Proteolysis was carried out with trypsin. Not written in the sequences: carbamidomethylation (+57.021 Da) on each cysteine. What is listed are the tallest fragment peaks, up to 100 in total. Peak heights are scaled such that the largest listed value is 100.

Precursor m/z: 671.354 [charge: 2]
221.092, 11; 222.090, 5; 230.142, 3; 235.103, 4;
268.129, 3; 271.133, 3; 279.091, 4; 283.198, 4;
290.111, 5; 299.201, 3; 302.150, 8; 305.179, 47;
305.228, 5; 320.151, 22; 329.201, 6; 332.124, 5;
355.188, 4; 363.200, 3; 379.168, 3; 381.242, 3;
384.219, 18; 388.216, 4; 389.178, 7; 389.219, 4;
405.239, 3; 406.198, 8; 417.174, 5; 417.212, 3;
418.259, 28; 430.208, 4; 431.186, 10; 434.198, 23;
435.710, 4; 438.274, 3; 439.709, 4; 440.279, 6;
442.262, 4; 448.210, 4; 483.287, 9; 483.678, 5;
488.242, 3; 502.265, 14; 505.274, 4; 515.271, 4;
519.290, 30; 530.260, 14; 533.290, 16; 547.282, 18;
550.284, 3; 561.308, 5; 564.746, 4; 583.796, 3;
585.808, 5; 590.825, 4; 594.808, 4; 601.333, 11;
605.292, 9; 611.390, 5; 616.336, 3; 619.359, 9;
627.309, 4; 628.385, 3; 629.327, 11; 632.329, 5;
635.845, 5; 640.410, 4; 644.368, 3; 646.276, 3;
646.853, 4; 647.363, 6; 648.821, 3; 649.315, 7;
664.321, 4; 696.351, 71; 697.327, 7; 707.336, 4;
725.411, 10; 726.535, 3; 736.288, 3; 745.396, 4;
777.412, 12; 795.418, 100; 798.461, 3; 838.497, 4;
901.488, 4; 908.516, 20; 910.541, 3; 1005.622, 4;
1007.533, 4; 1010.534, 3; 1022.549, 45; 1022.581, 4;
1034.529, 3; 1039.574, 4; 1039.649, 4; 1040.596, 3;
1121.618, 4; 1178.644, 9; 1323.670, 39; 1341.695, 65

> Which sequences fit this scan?
YGVNLVYDLGTK
Conf.: 99%

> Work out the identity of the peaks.
305.18 (y3), 418.26 (y4), 533.29 (y5), 696.35 (y6), 795.42 (y7), 908.52 (y8), 1022.55 (y9), 1121.62 (y10), 561.31 (y10²⁺), 1178.64 (y11), 221.09 (b2), 434.20 (b4), 547.28 (b5), 515.27 (y5-H2O), 777.41 (y7-H2O), 302.15 (b3-H2O), 417.17 (b4-NH3), 530.26 (b5-NH3), 629.33 (b6-NH3), 519.29 (a5), 1341.70 (prec), 384.22 (internal GVNL)

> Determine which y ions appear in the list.
y3, y4, y5, y6, y7, y8, y9, y10 and y11.

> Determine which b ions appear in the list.
b2, b4 and b5.

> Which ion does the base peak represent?
At m/z 795.418: y7, corresponding to the last 7 residues (VYDLGTK), charge 1+.

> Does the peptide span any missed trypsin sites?
Count: 0.